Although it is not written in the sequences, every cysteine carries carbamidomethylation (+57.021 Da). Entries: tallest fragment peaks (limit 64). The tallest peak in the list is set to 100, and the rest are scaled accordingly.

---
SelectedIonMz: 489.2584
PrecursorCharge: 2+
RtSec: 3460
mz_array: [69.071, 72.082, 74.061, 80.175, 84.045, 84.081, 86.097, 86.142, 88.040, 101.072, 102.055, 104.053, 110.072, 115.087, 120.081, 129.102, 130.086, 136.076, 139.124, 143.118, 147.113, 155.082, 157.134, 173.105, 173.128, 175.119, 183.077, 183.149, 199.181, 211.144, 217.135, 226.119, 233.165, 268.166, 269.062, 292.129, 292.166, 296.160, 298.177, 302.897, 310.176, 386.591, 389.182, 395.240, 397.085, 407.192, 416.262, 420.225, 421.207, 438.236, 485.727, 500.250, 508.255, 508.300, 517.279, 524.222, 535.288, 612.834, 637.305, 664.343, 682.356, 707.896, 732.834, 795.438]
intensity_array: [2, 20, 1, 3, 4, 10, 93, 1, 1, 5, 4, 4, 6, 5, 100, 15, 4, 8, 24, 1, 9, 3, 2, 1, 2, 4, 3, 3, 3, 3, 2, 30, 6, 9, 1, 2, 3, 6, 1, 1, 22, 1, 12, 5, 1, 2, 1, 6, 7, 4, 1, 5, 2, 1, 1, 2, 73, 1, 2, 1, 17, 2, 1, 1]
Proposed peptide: [Gln->pyro-Glu]-QAIFPQYK
ID confidence: very high, 99%
Modified residues: cyclisation to pyroglutamate on the N-terminus
Elemental formula: C48H68N10O12
Precursor error: +0.4 ppm
Matched intensity: 77%
Bonds covered: 6 of 7
Source protein: Aldehyde-alcohol dehydrogenase (adhE, A0A0B7H3C5)
Neutral mass: 976.502 Da
Order not shown by the fragments: Q1-A2
Fragment matches:
a1	84.045
imm. K-NH3	84.081
imm. L/I	86.097
imm. Q	101.072
imm. F	120.081
y1-H2O	129.102
y1-NH3	130.086
imm. Y	136.076
y1	147.113
a2	155.082
b2	183.077
int. PQ	226.119
a3	268.166
int. QY	292.129
y2-H2O	292.166
b3	296.160
y2	310.176
int. PQY	389.182
y3-H2O	420.225
y3-NH3	421.207
y3	438.236
y4-H2O	517.279
y4	535.288
y5	682.356
y6	795.438

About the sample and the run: The sample: organism: Treponema phagedenis; material: cell pellet. Digestion enzyme: trypsin. The data come from Q Exactive.